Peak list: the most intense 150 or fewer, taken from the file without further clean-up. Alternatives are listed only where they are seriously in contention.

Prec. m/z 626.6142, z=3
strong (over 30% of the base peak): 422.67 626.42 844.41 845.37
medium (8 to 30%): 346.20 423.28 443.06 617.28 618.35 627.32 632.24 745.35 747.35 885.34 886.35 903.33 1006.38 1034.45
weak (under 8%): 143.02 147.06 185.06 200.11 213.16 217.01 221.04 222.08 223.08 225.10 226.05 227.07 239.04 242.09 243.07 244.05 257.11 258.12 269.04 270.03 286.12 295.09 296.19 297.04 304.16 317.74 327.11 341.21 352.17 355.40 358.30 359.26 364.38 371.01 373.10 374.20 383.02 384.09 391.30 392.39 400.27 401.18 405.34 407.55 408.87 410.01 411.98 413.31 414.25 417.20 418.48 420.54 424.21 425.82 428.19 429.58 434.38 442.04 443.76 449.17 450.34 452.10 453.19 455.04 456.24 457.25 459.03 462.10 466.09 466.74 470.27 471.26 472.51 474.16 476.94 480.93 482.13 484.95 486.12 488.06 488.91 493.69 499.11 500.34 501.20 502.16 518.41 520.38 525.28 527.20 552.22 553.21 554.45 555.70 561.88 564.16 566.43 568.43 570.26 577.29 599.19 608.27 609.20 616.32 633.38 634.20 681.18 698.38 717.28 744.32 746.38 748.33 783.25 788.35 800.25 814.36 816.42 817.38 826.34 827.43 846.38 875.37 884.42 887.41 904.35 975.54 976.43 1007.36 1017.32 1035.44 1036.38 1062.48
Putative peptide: ERN(+0.98)TDQASMPDNTAAQK (90%)
Modified residues: deamidation on N3
Formula: C73H120N24O32S
Theoretical neutral mass: 1876.8221 Da
Intensity explained: 37%
Measured neutral mass: 1876.821 Da
Residues whose order the peaks leave open: E1-R2, T4-D5, N12-T13, A15-Q16
Fragment assignments:
| m/z | ion |
|---|---|
| 844.41 | y8 |
| 845.37 | y8 M+1 |
| 422.67 | y8^2 |
| 903.33 | b8 |
| 885.34 | b8-H2O |
| 747.35 | y7 |
| 617.28 | b5 |
| 886.35 | b8-H2O M+1 |
| 1034.45 | b9 |
| 745.35 | b6 |
| 632.24 | y6 |
| 346.20 | y3 |
| 401.18 | b3 |
| 975.54 | y9 |
| 904.35 | b8 M+1 |
| 417.20 | y4 |
| 816.42 | b7 |
| 1062.48 | y10 |
| 1035.44 | b9 M+1 |
| 827.43 | y8-NH3 |
| 746.38 | b6 M+1 |
| 408.87 | b7^2 |
| 748.33 | y7 M+1 |
| 976.43 | y9 M+1 |
| 286.12 | b2 |
| 817.38 | b7 M+1 |
| 147.06 | y1 |
| 633.38 | y6 M+1 |

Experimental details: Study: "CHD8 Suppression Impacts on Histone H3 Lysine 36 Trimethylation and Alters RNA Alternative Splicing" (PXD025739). The sample originates from Homo sapiens. Experimental condition: strain: iPSC-derived neural progenitor line GM8330-8; material: nuclear fraction; treatment: CHD8 immunoprecipitation (antibody NB100-60417, N-terminal); extract: co-immunoprecipitate, in-gel trypsin digest. Proteins were proteolysed with trypsin. Measured on Orbitrap Fusion (HCD). Fragment tolerance: 0.5 m/z.